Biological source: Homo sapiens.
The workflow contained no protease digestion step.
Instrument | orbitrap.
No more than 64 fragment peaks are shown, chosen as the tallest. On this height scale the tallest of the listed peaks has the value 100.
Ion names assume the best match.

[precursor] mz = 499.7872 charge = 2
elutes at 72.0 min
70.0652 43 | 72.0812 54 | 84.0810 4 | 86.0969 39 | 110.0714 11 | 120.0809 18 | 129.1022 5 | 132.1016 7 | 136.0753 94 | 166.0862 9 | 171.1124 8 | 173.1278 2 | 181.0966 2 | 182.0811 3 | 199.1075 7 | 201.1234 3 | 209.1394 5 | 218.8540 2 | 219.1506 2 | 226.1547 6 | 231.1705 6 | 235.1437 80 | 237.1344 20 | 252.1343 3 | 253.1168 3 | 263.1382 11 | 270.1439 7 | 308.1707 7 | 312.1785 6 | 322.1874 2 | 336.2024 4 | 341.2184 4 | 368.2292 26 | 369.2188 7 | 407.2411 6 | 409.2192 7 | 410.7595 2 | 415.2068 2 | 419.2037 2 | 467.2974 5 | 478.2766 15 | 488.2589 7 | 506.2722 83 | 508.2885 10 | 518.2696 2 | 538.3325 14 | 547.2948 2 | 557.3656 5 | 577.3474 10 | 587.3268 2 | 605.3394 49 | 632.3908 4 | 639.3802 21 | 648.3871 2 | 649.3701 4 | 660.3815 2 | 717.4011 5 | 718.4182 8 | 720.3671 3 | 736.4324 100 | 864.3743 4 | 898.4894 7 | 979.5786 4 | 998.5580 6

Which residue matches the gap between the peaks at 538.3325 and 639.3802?
The spacing comes out at 101.0477. That corresponds to threonine (T), residue mass 101.0477.

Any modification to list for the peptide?
No.

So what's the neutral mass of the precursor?
The neutral mass is 997.560 Da, from (m/z − 1.00728) × 2.

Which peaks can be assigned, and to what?
y1 132.1016; y2 231.1705; y3 368.2292; y4 467.2974; y5 538.3325; y6 639.3802; y7 736.4324; b2 263.1382; y7-H2O 718.4182; a2 235.1437; parent 998.5580; internal AV 171.1124; internal PT-H2O 181.0966; internal PT 199.1075; internal VH-CO 209.1394; internal VH 237.1344; internal PTA-H2O 252.1343; internal PTA 270.1439; internal AVH 308.1707; internal VHV 336.2024; internal AVHV 407.2411; internal TAVH 409.2192; internal PTAVH 506.2722; internal PTAVHV 605.3394; Imm-P 70.0652; Imm-V 72.0812; Imm-L/I 86.0969; Imm-H 110.0714; Imm-Y 136.0753

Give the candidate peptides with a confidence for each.
1) VYPTAVHVL, probability 0.99